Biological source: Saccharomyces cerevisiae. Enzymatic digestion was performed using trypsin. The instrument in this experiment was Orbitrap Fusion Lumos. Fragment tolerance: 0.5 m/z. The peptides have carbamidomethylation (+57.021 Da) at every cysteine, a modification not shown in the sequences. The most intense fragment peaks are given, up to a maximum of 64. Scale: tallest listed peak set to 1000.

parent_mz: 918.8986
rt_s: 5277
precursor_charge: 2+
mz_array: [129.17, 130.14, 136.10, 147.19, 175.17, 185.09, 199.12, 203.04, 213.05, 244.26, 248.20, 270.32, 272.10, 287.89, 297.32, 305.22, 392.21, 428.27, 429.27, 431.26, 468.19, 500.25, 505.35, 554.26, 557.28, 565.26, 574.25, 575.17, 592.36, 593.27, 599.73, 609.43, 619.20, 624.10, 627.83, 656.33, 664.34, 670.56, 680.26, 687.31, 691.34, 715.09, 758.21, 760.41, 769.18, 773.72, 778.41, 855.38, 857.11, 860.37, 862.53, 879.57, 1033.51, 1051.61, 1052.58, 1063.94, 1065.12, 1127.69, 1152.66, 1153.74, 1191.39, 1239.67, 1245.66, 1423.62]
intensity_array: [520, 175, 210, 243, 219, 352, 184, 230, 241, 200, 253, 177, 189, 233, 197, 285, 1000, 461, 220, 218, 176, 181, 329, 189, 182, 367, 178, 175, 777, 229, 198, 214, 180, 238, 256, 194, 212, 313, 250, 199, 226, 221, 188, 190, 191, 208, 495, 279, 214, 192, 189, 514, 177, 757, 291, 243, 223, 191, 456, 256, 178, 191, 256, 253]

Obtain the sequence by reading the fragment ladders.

At charge 2+, a precursor m/z of 918.8986 gives a neutral mass of 1835.783 Da.

We read the y series from the C-terminus, starting from water plus a proton (19.018):
y1 147.19: +128.17 = K/Q
y2 248.20: +101.01 = T
y3 305.22: +57.02 = G
y4 392.21: +86.99 = S
y5 505.35: +113.14 = L/I
y6 592.36: +87.01 = S
y7 691.34: +98.98 = V
y8 778.41: +87.07 = S
y9 879.57: +101.16 = T
y11 1051.61: +172.04 = maybe A + T, or D + G; order not shown
y12 1152.66: +101.05 = T
y13 1239.67: +87.01 = S
The whole peptide (MH+) lies 597.12 above the last y ion, matching an unresolved gap

b ions: N-terminus first, starting mass one proton (1.007):
b2 203.04: +202.03 = maybe A + M, or D + S, or T + T; order not shown
b4 431.26: +228.22 = maybe D + L/I, or E + V, or M + P, or N + N; order not shown

b 431.26 plus y 1239.67 differs from the neutral mass plus two protons by 166.87 = an unresolved gap

Partial sequence: [202.03 Da][228.22 Da][166.87 Da]ST[172.04 Da]TSVSLSGT(K/Q). Read L as L or I.

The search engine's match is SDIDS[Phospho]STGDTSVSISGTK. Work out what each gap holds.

202.03 Da is SD, whose residues add up to 202.059.
228.22 Da is ID, whose residues add up to 228.111.
166.87 Da is S[Phospho], whose residues add up to 166.998.
172.04 Da is GD, whose residues add up to 172.048.
Calculated mass 1835.767 Da; observed 1835.783 Da.

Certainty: 0.85
Close rivals: SDIDSS[Phospho]TGDTSVSISGTK 0.05; S[Phospho]DIDSSTGDTSVSISGTK 0.05
Matched peaks, taking the likeliest candidate:
y1: 147.19
y2: 248.20
y3: 305.22
y4: 392.21
y5: 505.35
y6: 592.36
y7: 691.34
y8: 778.41
y9: 879.57
y11: 1051.61
y12: 1152.66
y13: 1239.67
b2: 203.04
b4: 431.26
y1-18: 129.17
y9-17: 862.53
y15-98: 1423.62
b2-18: 185.09
b5-98: 500.25
b9-98: 860.37
a2: 175.17
a7: 758.21
y6 iso1: 593.27
y11 iso1: 1052.58
y12 iso1: 1153.74